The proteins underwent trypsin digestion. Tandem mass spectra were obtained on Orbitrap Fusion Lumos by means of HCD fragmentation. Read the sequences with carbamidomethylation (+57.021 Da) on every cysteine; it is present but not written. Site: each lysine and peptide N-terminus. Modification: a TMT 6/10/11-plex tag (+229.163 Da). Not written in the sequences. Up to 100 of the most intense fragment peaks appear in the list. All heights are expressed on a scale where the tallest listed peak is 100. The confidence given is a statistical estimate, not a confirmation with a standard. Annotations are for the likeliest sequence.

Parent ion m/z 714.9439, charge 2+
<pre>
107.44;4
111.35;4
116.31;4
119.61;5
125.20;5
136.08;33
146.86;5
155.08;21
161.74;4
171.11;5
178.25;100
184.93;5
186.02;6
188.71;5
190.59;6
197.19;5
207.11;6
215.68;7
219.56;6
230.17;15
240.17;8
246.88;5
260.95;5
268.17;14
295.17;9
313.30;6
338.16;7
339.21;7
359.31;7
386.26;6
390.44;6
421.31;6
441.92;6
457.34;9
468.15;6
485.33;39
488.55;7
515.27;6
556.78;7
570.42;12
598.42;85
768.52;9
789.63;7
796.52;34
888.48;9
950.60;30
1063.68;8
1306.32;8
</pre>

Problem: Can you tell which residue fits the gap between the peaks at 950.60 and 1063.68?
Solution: The peaks are 113.08 apart, matching leucine or isoleucine (L/I) with residue mass 113.08.

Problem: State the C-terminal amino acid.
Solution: The residue is leucine or isoleucine (L/I).

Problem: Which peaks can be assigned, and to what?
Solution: y2 +YL = 295.17; b2 +VG = 386.26; b3 +V = 485.33; b4 +L = 598.42; b6 +PT = 796.52; b8 +PG = 950.60; b9 +I = 1063.68; a3 = 457.34; a4 = 570.42; a6 = 768.52; PG internal = 155.08; GI internal = 171.11; PGI internal = 268.17; PGIA internal = 339.21; imm Y = 136.08; tag ion = 230.17

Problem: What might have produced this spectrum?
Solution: VGVLPTPGIAYL - 0.99

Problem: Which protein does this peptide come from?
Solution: Phosphoglucosamine mutase (glmM, Q24NW7), residues 74 to 85.

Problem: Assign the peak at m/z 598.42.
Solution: The ion observed at m/z 598.42 is b4. It represents the first 4 residues (VGVL), charge 1+.